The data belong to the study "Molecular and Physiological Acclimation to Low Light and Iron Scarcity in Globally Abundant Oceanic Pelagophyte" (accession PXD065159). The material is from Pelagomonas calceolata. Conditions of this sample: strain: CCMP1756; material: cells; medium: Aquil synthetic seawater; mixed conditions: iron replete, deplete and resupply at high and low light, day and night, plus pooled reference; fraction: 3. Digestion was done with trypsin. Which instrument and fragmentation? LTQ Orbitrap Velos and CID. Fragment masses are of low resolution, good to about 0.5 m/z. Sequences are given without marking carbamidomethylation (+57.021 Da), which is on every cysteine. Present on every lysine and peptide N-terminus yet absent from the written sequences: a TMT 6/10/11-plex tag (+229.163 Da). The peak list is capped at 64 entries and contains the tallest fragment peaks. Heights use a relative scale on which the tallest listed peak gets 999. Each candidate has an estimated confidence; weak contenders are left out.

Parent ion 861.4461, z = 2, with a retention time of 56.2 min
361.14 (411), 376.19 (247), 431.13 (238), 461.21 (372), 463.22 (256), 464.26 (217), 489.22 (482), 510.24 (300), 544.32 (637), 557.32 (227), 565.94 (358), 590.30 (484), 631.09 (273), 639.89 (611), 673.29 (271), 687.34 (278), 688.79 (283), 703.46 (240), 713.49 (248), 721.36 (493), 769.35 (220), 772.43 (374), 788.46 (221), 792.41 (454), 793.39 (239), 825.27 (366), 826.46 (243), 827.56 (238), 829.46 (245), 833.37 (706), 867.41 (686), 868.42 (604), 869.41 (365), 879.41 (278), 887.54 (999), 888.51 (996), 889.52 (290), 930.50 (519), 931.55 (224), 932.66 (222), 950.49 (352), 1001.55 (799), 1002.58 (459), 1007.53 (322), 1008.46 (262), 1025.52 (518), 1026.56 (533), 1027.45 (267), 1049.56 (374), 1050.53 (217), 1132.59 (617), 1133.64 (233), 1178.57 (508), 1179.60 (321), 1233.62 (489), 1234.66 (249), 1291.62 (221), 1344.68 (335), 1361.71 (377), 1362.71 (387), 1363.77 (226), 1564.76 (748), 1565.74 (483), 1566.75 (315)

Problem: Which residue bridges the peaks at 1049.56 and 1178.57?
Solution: For a gap of 129.01, the match is glutamate (E), with residue mass 129.04.

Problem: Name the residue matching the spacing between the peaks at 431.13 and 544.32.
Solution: The gap amounts to 113.19; the matching residue is leucine or isoleucine (L/I) at residue mass 113.08.

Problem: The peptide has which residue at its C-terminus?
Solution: It is arginine (R).

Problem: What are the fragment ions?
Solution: 431.13 = y4, 544.32 = y5 +I, 673.29 = y6 +E, 772.43 = y7 +V, 930.50 = y9 +SA, 1001.55 = y10 +A, 1132.59 = y11 +M, 1233.62 = y12 +T, 1361.71 = y13 +Q, 361.14 = b1 +M, 489.22 = b2 +Q, 590.30 = b3 +T, 721.36 = b4 +M, 792.41 = b5 +A, 879.41 = b6 +S, 950.49 = b7 +A, 1049.56 = b8 +V, 1178.57 = b9 +E, 1291.62 = b10 +I, 1362.71 = b11 +A, 703.46 = b4-H2O, 461.21 = a2, 1344.68 = b11-H2O or y13-NH3, 793.39 = b5 iso1, 931.55 = y9 iso1, 1002.58 = y10 iso1, 1050.53 = b8 iso1, 1133.64 = y11 iso1, 1179.60 = b9 iso1, 1234.66 = y12 iso1, 1363.77 = b11 iso1

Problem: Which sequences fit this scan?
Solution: {"MQTMASAVEIAQGR": "99%"}

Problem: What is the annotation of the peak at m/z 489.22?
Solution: It is b2 at m/z 489.22: the first 2 residues (MQ), charge 1+.

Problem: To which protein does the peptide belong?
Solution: 6-phosphogluconate dehydrogenase NADP-binding domain-containing protein (PECAL_1P08050, A0A8J2SA39), residues 101 to 114.

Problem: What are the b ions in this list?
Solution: b1, b2, b3, b4, b5, b6, b7, b8, b9, b10 and b11.

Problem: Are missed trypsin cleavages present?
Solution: It has none.